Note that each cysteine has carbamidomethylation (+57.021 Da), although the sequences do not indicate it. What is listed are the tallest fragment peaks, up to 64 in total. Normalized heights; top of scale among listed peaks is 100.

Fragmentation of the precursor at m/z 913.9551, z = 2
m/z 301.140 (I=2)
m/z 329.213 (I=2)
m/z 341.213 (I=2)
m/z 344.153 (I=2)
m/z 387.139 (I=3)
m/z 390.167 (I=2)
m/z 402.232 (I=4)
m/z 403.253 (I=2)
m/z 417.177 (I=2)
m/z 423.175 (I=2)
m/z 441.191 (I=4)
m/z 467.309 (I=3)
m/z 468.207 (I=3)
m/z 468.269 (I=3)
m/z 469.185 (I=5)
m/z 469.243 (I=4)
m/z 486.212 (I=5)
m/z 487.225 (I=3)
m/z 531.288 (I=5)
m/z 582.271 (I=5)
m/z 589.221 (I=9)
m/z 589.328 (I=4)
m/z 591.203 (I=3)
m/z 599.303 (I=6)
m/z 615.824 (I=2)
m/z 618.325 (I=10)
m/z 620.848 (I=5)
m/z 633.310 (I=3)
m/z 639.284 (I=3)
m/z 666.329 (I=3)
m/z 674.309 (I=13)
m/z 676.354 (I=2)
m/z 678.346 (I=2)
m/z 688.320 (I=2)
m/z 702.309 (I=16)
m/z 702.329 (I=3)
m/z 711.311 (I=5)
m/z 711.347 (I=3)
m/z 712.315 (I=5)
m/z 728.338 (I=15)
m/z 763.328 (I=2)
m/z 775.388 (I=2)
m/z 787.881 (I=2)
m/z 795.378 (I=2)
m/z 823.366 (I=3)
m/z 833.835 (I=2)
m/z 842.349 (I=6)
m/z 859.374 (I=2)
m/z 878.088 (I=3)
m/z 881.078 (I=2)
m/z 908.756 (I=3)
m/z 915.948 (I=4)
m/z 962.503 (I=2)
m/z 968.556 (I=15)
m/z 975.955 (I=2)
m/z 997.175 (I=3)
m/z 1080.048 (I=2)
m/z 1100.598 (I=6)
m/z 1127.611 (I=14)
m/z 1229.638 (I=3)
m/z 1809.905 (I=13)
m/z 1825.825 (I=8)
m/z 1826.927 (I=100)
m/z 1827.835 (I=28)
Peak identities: y4 531.288, y8 968.556, b4 486.212, b5 599.303, b6 728.338, b7 859.374, b4-18 468.207, b4-17 469.185, b5-17 582.271, b6-17 711.311, b7-17 842.349, precursor 1826.927
Hits: {"QEEVLEMPNLIEVQR": "high"}
PTMs: none; Explained intensity: 42%; Cleavages seen: 5 of 14; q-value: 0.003; Residues the ladder does not order: Q1-V4, P8-I11, E12-R15

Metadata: Protein cleavage by trypsin.